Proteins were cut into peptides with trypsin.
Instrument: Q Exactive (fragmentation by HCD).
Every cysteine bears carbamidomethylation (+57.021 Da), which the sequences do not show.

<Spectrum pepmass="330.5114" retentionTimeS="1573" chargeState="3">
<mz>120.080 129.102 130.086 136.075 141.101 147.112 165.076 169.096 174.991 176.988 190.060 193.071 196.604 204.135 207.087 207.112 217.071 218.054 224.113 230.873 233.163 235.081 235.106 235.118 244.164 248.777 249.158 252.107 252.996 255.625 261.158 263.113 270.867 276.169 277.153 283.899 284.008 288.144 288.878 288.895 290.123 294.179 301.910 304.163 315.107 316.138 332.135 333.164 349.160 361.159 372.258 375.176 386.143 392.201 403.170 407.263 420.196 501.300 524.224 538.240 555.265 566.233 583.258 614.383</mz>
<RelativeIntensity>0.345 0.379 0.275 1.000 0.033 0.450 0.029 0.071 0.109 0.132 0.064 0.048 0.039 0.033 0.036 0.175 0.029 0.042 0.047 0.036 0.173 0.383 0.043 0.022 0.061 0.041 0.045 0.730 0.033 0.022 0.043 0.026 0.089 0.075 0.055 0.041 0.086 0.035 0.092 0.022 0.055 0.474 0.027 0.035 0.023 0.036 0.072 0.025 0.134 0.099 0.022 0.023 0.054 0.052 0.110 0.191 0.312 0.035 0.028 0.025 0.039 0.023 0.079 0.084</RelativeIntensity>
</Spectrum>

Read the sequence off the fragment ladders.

For the precursor at m/z 330.5114 in charge state 3+, the neutral mass is 988.512 Da.

y ladder as read from the C-terminus, with water plus a proton (19.018) as the base:
y1 147.112: +128.094 = K
y2 294.179: +147.067 = F
y3 407.263: +113.084 = L/I
Remaining mass between the last y ion and MH+: 582.26 = an unread stretch

From a start of one proton (1.007), the b ions read from the N-terminal end:
b2 252.107: +251.100 = possibly H + N (order not shown)
b3 349.160: +97.053 = P
b4 420.196: +71.036 = A
b5 583.258: +163.062 = Y
Step from the last b ion to MH+ less water: 388.25 = an unread stretch

That gives (251.100 Da)PAYLFK; these steps do not settle the rest. L stands for leucine or isoleucine, which have the same mass.

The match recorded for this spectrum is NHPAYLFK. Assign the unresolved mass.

NH accounts for the 251.100 gap (calc. 251.102).
Total: 988.513 Da calculated, 988.512 Da from the precursor.

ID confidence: 99%
Fragment matches:
imm(F)	120.080
y(1)-H2O	129.102
y(1)-NH3	130.086
imm(Y)	136.075
PA-CO internal	141.101
y(1)	147.112
PA internal	169.096
y(3)²⁺	204.135
AY-CO internal	207.112
a(2)	224.113
LF-CO internal	233.163
b(2)-NH3	235.081
AY internal	235.106
HP internal	235.118
b(2)	252.107
LF internal	261.158
y(2)-H2O	276.169
y(2)-NH3	277.153
y(2)	294.179
b(3)-NH3	332.135
b(3)	349.160
a(4)	392.201
b(4)-NH3	403.170
y(3)	407.263
b(4)	420.196
a(5)	555.265
b(5)-NH3	566.233
b(5)	583.258